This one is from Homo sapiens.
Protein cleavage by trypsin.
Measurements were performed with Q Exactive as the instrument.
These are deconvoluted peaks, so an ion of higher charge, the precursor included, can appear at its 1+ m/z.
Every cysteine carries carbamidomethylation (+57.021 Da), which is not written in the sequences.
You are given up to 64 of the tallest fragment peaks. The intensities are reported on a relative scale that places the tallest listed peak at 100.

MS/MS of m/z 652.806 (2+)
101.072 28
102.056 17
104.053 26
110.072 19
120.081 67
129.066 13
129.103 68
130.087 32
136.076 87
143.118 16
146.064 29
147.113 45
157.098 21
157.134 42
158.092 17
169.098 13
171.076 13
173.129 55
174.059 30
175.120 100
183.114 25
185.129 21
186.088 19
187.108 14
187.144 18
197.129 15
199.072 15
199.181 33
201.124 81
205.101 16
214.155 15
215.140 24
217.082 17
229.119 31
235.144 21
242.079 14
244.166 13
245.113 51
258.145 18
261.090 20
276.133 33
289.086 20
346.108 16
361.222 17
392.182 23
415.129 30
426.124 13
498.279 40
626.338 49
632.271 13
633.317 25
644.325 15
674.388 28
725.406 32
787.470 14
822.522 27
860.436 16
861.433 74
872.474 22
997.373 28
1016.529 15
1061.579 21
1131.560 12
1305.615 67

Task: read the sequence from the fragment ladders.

The neutral mass is 1303.597 Da for the 2+ precursor at m/z 652.806.

Beginning at water plus a proton (19.018), read the y ions from the C-terminus:
y1 175.120: +156.102 = R
y3 361.222: +186.102 = a gap consistent with S + V
y4 498.279: +137.057 = H
y5 626.338: +128.059 = Q
y6 725.406: +99.068 = V
y7 872.474: +147.068 = F
y9 1016.529: +144.055 = a gap consistent with G + S
y10 1131.560: +115.031 = D
Mass difference, last y ion to MH+: 173.04 = M with the terminal +42.01

For the b series, read from the N-terminus and start from a proton (1.007):
b1 174.059: +173.052 = M with the terminal +42.01
b2 289.086: +115.027 = D
b3 346.108: +57.022 = G

The complement of y 872.474 lies 87.03 from b 346.108: S

The steps fix (+42.01)-MDGSFVQH(186.102 Da)R, where a mass stands for residues that they leave open.

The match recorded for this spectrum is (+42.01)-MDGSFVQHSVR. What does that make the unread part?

- SV: calculated 186.100, observed 186.102
Its calculated mass is 1303.598 Da, and the precursor gives 1303.597.

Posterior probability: 99%
What each peak is:
  175.120 y1
  361.222 y3
  498.279 y4
  626.338 y5
  725.406 y6
  872.474 y7
  1016.529 y9
  1131.560 y10
  174.059 b1
  289.086 b2
  346.108 b3
  158.092 y1-17
  415.129 b4-18
  146.064 a1
  261.090 a2
  101.072 immonium Q
  104.053 immonium M
  110.072 immonium H
  120.081 immonium F